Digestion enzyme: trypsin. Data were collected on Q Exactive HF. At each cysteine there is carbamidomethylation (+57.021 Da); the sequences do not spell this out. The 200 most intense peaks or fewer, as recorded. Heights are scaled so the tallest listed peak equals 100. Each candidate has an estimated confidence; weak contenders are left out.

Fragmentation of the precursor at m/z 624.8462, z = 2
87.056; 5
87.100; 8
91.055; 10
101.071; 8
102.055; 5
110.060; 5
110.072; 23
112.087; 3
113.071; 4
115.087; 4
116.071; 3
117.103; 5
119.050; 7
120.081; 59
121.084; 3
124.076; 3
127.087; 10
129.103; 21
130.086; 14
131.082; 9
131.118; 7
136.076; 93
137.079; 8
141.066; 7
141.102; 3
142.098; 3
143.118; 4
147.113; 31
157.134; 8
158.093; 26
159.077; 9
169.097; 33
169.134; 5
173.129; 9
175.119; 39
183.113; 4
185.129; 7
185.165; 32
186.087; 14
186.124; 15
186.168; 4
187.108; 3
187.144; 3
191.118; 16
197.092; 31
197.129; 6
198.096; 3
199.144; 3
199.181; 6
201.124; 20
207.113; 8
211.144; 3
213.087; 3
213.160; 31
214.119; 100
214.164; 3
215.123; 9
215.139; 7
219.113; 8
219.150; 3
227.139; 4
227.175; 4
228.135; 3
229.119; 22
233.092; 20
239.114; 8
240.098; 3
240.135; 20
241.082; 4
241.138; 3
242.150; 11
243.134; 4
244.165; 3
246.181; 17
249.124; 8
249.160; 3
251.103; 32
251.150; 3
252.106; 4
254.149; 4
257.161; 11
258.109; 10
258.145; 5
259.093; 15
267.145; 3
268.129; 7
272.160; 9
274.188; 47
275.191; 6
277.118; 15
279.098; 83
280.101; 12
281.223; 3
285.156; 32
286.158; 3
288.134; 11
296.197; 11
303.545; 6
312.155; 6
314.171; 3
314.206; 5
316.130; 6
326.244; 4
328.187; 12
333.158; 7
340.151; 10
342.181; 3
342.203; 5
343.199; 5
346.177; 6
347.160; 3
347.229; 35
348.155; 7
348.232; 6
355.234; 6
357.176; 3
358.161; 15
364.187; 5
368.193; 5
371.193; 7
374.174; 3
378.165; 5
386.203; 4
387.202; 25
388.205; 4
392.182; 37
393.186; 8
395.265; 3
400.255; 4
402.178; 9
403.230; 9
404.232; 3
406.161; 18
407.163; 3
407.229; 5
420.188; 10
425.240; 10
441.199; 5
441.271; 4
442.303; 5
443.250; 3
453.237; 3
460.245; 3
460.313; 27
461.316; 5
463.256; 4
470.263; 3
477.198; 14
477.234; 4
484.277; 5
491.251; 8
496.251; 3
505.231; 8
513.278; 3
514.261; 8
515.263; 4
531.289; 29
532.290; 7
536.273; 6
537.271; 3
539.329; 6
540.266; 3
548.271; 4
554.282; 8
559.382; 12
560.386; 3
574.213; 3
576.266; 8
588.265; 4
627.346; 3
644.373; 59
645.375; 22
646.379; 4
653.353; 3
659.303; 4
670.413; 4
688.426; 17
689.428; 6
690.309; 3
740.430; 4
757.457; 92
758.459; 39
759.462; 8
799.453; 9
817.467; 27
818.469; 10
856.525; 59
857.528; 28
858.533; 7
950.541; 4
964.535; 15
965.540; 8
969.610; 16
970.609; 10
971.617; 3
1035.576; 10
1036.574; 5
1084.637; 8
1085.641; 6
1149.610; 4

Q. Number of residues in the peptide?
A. Residues: 11.

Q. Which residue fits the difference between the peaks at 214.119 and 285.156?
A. That is a gap of 71.037, so it matches alanine (A) (residue mass 71.037).

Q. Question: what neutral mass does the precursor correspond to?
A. M = (m/z − 1.00728) × 2 = 1247.678 Da.

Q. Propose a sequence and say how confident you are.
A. VNAFEEVLTVK (firm, 99%)

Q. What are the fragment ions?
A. N immonium at 87.056; E immonium at 102.055; F immonium at 120.081; F immonium M+1 at 121.084; y1-H2O at 129.103; y1-NH3 at 130.086; y1 at 147.113; a2 at 186.124; b2-NH3 at 197.092; b2-NH3 M+1 at 198.096; b2 at 214.119; b2 M+1 at 215.123; y2 at 246.181; a3 at 257.161; b3-H2O at 267.145; b3-NH3 at 268.129; b3 at 285.156; b3 M+1 at 286.158; internal VLT-H2O at 296.197; internal VLT at 314.206; internal NAF at 333.158; internal EEV-H2O at 340.151; internal EVL at 342.203; y3 at 347.229; internal AFE at 348.155; y3 M+1 at 348.232; internal EEV at 358.161; internal FEE at 406.161; internal FEE M+1 at 407.163; y4-H2O at 442.303; internal EVLT at 443.250; y4 at 460.313; y4 M+1 at 461.316; internal AFEE at 477.198; internal FEEV at 505.231; y5 at 559.382; y5 M+1 at 560.386; y6-H2O at 670.413; y6 at 688.426; y6 M+1 at 689.428; b6 at 690.309; y7-H2O at 799.453; y7 at 817.467; y7 M+1 at 818.469; y8 at 964.535; y8 M+1 at 965.540; y9 at 1035.576; y9 M+1 at 1036.574; y10 at 1149.610

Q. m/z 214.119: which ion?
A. Identity of m/z 214.119: b2 - the first 2 residues (VN), charge 1+.

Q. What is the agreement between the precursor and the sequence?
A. Since the calculated m/z is 624.8454, the error works out to +1.4 ppm.